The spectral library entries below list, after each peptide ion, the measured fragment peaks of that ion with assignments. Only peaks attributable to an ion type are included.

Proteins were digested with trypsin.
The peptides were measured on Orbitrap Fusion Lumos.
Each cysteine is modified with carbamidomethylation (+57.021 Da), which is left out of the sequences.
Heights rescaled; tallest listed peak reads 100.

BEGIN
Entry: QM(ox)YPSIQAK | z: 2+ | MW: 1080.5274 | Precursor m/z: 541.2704
101.070/10 (a1+)
129.102/22 (y1-H2O+)
130.086/10 (y1-NH3+)
136.076/31 (imm Y)
147.112/13 (y1+)
218.149/12 (y2+)
258.093/12 (b2-H2O+)
259.074/47 (b2-NH3+)
276.101/10 (b2+)
328.197/7 (y3-H2O+)
329.181/11 (y3-NH3+)
346.208/9 (y3+)
426.235/10 (internal-PSIQ)
459.292/7 (y4+)
546.322/16 (y5+)
643.376/100 (y6+)
718.321/11 (b6-H2O+)
806.441/41 (y7+)
END
Confidence in the match: 99%

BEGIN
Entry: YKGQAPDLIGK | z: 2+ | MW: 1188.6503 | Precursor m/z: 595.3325
129.102/100 (y1-H2O+)
130.087/2 (y1-NH3+)
136.076/18 (imm Y)
147.112/8 (y1+)
186.123/5 (y2-H2O+)
204.134/30 (y2+)
257.125/4 (internal-GQA)
275.138/6 (b2-NH3+)
292.166/17 (b2+)
317.218/6 (y3+)
326.173/6 (internal-PDL)
397.208/4 (internal-APDL)
430.301/8 (y4+)
460.223/4 (b4-NH3+)
505.290/4 (y10-NH3++)
642.379/31 (y6+)
713.420/23 (y7+)
760.360/6 (b7+)
841.467/4 (y8+)
898.498/82 (y9+)
1026.596/26 (y10+)
1189.651/34 (parent+)
END
Confidence in the match: 99%